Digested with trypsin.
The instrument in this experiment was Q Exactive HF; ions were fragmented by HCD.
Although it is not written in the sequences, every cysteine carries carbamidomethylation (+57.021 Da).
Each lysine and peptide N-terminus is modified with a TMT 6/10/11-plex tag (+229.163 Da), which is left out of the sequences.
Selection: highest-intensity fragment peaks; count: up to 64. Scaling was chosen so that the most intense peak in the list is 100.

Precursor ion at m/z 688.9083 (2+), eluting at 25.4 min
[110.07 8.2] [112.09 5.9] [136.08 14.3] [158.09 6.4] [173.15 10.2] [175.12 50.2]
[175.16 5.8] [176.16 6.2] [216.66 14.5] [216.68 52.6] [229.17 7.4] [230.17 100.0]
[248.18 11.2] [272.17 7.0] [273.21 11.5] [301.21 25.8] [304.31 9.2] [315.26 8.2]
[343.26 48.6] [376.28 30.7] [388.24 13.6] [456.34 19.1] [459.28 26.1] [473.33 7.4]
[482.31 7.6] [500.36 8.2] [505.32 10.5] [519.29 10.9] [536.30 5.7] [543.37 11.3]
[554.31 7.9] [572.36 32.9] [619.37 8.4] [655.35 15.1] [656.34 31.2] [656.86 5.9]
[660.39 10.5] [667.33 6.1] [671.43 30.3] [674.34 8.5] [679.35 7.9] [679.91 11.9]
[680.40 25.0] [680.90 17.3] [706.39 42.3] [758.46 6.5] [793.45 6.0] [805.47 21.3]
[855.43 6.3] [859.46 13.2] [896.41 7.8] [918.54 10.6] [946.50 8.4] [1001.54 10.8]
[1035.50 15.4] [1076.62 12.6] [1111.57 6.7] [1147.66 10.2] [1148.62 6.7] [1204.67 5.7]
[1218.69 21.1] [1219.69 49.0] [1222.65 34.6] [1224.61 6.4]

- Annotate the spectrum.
  376.28,y1
505.32,y2
619.37,y3
706.39,y4
805.47,y5
918.54,y6
1076.62,y8
301.21,b1
388.24,b2
459.28,b3
572.36,b4
671.43,b5
758.46,b6
1001.54,b8
273.21,a1
679.91,p-H2O^2
680.40,p-NH3^2
230.17,tag ion

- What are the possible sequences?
  ASALVSNEK, probability 90%

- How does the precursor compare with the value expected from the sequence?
  Against the calculated m/z of 688.9111, the error is -4.1 ppm.

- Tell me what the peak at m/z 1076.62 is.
  m/z 1076.62 is identified as y8, representing the last 8 residues (SALVSNEK), charge 1+.

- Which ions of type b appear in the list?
  b1, b2, b3, b4, b5, b6 and b8.